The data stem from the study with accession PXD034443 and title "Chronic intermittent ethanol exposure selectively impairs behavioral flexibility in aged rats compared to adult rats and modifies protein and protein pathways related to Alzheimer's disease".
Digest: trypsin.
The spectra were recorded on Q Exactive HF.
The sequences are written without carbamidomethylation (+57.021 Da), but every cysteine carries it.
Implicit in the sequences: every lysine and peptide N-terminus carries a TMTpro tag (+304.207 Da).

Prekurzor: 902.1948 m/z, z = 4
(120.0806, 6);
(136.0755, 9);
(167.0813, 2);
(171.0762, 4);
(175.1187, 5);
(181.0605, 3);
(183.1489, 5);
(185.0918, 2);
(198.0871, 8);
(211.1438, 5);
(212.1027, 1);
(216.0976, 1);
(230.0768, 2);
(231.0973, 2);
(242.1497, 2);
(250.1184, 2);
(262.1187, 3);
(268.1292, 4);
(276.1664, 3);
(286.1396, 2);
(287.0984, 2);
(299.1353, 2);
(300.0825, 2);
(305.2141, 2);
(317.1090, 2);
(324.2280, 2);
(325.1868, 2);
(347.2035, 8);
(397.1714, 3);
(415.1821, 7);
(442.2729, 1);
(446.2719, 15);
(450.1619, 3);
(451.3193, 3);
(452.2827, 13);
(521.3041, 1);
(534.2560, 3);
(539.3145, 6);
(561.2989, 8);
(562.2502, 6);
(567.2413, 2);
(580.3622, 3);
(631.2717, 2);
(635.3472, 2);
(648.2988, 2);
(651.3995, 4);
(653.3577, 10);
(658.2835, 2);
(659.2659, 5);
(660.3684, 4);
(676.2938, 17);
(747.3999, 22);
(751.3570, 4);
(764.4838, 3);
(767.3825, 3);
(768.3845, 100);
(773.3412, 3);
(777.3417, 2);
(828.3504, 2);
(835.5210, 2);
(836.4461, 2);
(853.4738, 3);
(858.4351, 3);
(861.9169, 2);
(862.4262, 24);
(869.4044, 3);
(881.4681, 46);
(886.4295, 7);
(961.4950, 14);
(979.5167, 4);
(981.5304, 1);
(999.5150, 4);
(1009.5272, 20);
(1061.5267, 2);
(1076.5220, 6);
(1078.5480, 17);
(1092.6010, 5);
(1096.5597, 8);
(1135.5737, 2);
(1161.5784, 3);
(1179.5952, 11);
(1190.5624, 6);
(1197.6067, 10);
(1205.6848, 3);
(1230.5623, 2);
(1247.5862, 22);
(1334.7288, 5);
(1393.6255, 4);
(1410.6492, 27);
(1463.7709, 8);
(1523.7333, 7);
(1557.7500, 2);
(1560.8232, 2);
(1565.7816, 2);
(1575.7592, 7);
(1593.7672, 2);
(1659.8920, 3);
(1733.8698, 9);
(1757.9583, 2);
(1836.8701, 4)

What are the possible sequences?
FSNDLQSTPSTEFNPLIYGNDVDSVDVATR (confidence 99%)

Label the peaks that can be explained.
F immonium 120.0806, Y immonium 136.0755, internal-PS-H2O 167.0813, y1+ 175.1187, internal-PL-CO 183.1489, internal-PS 185.0918, internal-QS-H2O 198.0871, internal-PL 211.1438, internal-NP 212.1027, internal-QS 216.0976, internal-ND 230.0768, internal-TE 231.0973, internal-LQ 242.1497, internal-FN 262.1187, internal-STP-H2O 268.1292, y2+ 276.1664, internal-STP 286.1396, internal-GND 287.0984, tag ion 305.2141, internal-SND 317.1090, internal-PLI 324.2280, internal-NPL 325.1868, y3+ 347.2035, internal-PSTE 415.1821, y4+ 446.2719, internal-YGND 450.1619, b1+ 452.2827, b2-H2O+ 521.3041, b2+ 539.3145, y5+ 561.2989, internal-PSTEF 562.2502, b3-H2O+ 635.3472, b3+ 653.3577, y6+ 660.3684, internal-PSTEFN 676.2938, y7+ 747.3999, b4-NH3+ 751.3570, b4+ 768.3845, a5+ 853.4738, y16-H2O++ 858.4351, y8+ 862.4262, b5+ 881.4681, y9+ 961.4950, a6+ 981.5304, b6+ 1009.5272, y10+ 1076.5220, b7-H2O+ 1078.5480, b7+ 1096.5597, b8-H2O+ 1179.5952, y11+ 1190.5624, b8+ 1197.6067, y12-NH3+ 1230.5623, y12+ 1247.5862, y13-NH3+ 1393.6255, y13+ 1410.6492, y14+ 1523.7333, b12-H2O+ 1593.7672, y16+ 1733.8698
Probable co-eluting peptide: HPDEPVLLEEPVVLALAEK [z=3] - y1+ 451.3193, y2+ 580.3622, y3+ 651.3995, y4+ 764.4838, y5+ 835.5210, b6+ 979.5167, b7+ 1092.6010, b8+ 1205.6848, b9+ 1334.7288, b10+ 1463.7709, b11+ 1560.8232, b12+ 1659.8920